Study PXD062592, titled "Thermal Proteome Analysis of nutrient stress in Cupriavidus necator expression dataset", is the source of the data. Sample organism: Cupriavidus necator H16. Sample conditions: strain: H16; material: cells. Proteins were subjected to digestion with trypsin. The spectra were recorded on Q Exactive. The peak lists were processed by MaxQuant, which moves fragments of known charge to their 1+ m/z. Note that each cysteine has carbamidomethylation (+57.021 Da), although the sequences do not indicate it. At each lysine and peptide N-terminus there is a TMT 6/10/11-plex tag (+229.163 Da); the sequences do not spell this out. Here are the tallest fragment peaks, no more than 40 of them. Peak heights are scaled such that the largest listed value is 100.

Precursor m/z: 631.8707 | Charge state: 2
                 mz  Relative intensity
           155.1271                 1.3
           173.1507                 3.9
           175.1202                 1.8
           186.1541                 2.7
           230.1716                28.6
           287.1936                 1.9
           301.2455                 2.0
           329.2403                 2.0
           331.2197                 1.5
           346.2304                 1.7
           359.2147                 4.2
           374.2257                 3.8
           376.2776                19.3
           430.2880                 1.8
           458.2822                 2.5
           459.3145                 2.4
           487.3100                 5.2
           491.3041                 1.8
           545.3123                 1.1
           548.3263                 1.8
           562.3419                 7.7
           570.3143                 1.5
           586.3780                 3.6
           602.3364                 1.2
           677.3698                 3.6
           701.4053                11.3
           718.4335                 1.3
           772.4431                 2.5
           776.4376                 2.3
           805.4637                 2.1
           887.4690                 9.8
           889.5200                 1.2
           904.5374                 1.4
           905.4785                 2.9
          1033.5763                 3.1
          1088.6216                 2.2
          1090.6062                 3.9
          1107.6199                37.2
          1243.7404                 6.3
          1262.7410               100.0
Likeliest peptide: GSLVDADK [0.99]
PTMs: only the fixed ones | Theoretical neutral mass: 1261.7284 Da | Mass error: -1.2 ppm | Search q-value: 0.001 | Protein match: Alanine--tRNA ligase (alaS, Q0K823) | Position in protein: 586-593 | Protein's organism: Cupriavidus necator | Order not fixed by the main ion series: none
Fragment assignments: 376.2776 is y1; 491.3041 is y2; 562.3419 is y3; 677.3698 is y4; 776.4376 is y5; 889.5200 is y6; 287.1936 is b1; 374.2257 is b2; 487.3100 is b3; 586.3780 is b4; 701.4053 is b5; 772.4431 is b6; 887.4690 is b7; 545.3123 is y3-NH3; 346.2304 is a2; 459.3145 is a3; 1262.7410 is precursor; 230.1716 is tag ion